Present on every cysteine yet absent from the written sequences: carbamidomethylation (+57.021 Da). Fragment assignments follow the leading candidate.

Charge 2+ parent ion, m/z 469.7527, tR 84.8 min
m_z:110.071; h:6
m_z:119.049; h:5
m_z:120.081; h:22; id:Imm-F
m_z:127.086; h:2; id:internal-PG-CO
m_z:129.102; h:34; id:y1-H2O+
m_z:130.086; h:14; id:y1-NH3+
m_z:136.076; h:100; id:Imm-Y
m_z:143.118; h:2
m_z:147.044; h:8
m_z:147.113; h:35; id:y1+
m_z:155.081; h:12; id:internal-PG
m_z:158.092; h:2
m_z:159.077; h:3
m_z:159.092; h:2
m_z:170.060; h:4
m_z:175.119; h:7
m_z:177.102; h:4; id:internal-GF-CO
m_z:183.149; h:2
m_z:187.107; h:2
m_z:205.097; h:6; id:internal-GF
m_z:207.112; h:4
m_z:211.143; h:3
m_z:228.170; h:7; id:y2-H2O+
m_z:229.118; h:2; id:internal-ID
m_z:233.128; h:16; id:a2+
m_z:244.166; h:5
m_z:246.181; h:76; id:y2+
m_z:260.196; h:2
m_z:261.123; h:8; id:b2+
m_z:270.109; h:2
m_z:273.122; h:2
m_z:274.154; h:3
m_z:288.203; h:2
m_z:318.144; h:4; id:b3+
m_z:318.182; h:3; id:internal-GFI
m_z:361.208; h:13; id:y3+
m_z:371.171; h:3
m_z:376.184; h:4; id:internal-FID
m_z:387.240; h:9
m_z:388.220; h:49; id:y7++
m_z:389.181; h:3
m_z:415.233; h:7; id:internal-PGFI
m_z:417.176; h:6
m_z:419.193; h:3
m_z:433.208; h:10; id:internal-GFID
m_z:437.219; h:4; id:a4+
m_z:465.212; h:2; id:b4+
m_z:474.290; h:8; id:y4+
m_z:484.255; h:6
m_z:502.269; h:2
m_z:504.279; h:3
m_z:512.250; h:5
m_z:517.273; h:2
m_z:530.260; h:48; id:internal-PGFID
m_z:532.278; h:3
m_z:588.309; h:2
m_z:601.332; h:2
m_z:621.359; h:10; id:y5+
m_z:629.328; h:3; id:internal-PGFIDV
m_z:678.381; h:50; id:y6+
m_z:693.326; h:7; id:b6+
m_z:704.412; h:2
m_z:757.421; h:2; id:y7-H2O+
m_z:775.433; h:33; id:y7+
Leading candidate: YPGFIDVK
ID confidence: 99%
Modifications: none | Calculated monoisotopic mass: 937.4909 Da | Mass error: -0.1 ppm | Intensity explained: 84% | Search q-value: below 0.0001 | Species: Mus musculus | Measured neutral mass: 937.491 Da | Order not fixed by the main ion series: none

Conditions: The sample comes from Mus musculus. Sample conditions: genotype: wild type; material: kidney; extract: integral membrane fraction (carbonate-extracted); time: adult. Proteins were subjected to digestion with trypsin.